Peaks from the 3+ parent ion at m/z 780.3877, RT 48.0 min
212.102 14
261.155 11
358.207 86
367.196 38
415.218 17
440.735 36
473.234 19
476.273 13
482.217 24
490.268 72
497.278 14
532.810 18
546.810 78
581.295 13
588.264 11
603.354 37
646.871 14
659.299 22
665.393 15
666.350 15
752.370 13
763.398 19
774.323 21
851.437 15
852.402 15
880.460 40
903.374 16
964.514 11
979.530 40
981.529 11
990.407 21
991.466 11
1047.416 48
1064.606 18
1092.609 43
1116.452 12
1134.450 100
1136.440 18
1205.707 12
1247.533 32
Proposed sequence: KPARPNSEVLLSGSEDADDPNK
Probability: 0.99
Theoretical neutral mass: 2338.1401 Da
Error: +0.5 ppm
Intensity explained: 74%
Bonds covered: 13 of 21
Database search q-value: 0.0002
Order taken from the database: K1-E8, N21-K22
Fragment ions:
212.102: internal PN
261.155: y2
358.207: y3
440.735: b8 2+
473.234: y4
490.268: b9 2+
546.810: b10 2+
588.264: y5
603.354: b11 2+
646.871: b12 2+
659.299: y6
774.323: y7
880.460: b8
903.374: y8
979.530: b9
990.407: y9
991.466: b19 2+
1047.416: y10
1092.609: b10
1116.452: y11-H2O
1134.450: y11
1205.707: b11
1247.533: y12

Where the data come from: The sample material stems from Rattus norvegicus. Enzymatic digestion was performed using trypsin. The instrument in this experiment was Q Exactive; ions were fragmented by HCD.